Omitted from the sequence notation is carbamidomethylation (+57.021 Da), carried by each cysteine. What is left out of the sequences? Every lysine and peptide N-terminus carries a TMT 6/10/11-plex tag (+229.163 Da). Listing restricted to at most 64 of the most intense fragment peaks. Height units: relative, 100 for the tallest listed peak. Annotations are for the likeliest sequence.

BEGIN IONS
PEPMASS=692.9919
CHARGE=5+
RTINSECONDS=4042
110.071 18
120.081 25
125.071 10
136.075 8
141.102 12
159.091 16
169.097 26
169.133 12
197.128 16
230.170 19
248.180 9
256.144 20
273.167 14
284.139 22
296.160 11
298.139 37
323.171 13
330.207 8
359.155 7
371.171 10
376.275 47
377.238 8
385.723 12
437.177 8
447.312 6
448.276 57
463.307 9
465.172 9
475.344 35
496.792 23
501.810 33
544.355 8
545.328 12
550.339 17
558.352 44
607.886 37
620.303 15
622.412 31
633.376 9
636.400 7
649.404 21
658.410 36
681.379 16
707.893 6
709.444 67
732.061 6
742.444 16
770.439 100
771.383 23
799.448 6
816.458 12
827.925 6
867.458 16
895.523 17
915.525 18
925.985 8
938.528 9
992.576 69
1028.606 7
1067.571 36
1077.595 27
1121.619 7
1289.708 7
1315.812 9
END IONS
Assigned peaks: 376.275 y1; 463.307 y2; 550.339 y3; 681.379 y4; 867.458 y5; 1077.595 y7; 771.383 y11^2; 827.925 y12^2; 925.985 y14^2; 501.810 b5^2; 558.352 b6^2; 607.886 b7^2; 1315.812 b8; 658.410 b8^2; 649.404 b8-H2O^2; 296.160 int TPP; 465.172 int PDDH; 110.071 imm H; 159.091 imm W; 230.170 intact tag
Putative peptide: KAGWTIVTPPTPVIPDDHPLWMSSK, confident, 99%
PTMs: only the fixed ones; Chemical formula: C153[13C]12H257N34[15N]3O41S; Theoretical neutral mass: 3459.9197 Da; Error: +1.0 ppm; Bond coverage: 13 of 24; Order not shown by the fragments: K1-T5, P9-T11, P12-V13, P15-H18, P19-L20

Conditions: Organism: Mus musculus. The sample: strain: C57BL/6N; sex: male and female mixed in TMT set. The peptides result from digestion with trypsin. MS instrument: Orbitrap Exploris 240 | fragmentation: HCD.